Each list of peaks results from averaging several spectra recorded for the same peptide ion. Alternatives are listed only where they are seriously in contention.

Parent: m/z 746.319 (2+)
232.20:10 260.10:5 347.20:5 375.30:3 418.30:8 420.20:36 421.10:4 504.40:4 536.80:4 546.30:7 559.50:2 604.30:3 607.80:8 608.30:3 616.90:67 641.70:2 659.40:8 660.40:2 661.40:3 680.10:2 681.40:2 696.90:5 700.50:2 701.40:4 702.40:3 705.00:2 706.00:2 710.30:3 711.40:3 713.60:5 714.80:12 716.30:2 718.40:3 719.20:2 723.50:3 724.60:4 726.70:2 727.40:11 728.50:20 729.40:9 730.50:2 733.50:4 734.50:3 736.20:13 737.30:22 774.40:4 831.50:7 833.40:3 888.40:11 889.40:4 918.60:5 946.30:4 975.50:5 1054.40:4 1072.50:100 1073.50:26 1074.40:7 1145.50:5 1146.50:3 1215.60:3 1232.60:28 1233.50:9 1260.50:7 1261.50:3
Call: C[Carbamidomethyl]VC[Carbamidomethyl]PSGGDLQADGR
Estimated probability: 99%
Share of listed intensity explained: 72%
Bond coverage: 11 of 13
Identified fragments: 1072.50: y11 | 616.90: y12++ | 420.20: b3 | 1232.60: y12 | 1073.50: y11 isotope | 737.30: precursor-H2O++ | 888.40: y9 | 232.20: y2 or a2 | 1233.50: y12 isotope | 659.40: y6 | 418.30: y4 | 831.50: y8 | 1260.50: b12 | 546.30: y5 | 260.10: b2 | 975.50: y10 | 347.20: y3 | 1145.50: b11 | 536.80: y11++ | 889.40: y9 isotope | 421.10: b3 isotope | 946.30: b9 | 774.40: y7 | 718.40: b7 | 1215.60: y12-NH3 | 1261.50: b12 isotope | 833.40: b8 | 661.40: b6 | 604.30: b5 | 1146.50: b11 isotope | 660.40: y6 isotope

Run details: Origin (species): Rattus norvegicus. Fragmentation was done with CID. Fragment m/z values are accurate only to about 0.5.